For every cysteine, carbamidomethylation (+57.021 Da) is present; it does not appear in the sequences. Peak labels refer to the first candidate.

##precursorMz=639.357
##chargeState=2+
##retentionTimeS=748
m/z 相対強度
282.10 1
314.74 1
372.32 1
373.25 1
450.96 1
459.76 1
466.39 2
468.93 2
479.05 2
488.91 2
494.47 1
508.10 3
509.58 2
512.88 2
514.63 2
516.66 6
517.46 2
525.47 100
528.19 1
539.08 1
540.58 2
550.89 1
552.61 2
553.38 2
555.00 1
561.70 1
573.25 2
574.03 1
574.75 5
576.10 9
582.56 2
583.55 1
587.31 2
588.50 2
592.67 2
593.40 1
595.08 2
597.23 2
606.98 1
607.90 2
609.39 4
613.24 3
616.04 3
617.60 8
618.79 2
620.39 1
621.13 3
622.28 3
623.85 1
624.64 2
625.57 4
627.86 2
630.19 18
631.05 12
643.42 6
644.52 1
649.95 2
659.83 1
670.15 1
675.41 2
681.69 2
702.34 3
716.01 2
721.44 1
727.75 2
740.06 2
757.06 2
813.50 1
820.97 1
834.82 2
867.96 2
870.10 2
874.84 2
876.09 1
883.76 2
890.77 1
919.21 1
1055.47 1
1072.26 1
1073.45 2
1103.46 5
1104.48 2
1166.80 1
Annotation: y5 at 576.10 | y8++ +KVQ at 466.39 | b6 at 702.34 | b10 at 1103.46 | p-H2O++ at 630.19 | b10 13C at 1104.48
ID: M[+15.9949]AKKVQSSLNR
P(correct): 90%
Elemental formula: C52H96N18O17S
Share of listed intensity explained: 13%
Measured neutral mass: 1276.699 Da

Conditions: Peptides were generated by digestion with trypsin. Instrument: LTQ Orbitrap, CID. Low-resolution MS/MS; allow 0.5 m/z on fragment masses.